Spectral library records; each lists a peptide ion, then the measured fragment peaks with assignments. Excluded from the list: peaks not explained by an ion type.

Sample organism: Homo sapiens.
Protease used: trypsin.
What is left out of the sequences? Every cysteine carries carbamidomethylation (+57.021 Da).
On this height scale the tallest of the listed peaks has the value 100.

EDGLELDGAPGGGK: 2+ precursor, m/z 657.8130
- 415.230 = 100 (y5)
- 486.266 = 35 (y6)
- 507.263 = 36 (y11++)
- 516.230 = 64 (a5)
- 526.207 = 30 (b5-H2O)
- 535.779 = 43 (y12++)
- 543.285 = 26 (y7)
- 544.229 = 29 (b5)
- 593.290 = 24 (y13++)
- 639.296 = 8 (b6-H2O)
- 771.402 = 98 (y9)
- 882.442 = 42 (y10-H2O)
- 900.440 = 51 (y10)
- 1013.512 = 17 (y11)
- 1053.529 = 27 (y12-NH3)
- 1070.543 = 19 (y12)
Conf.: confident, 99%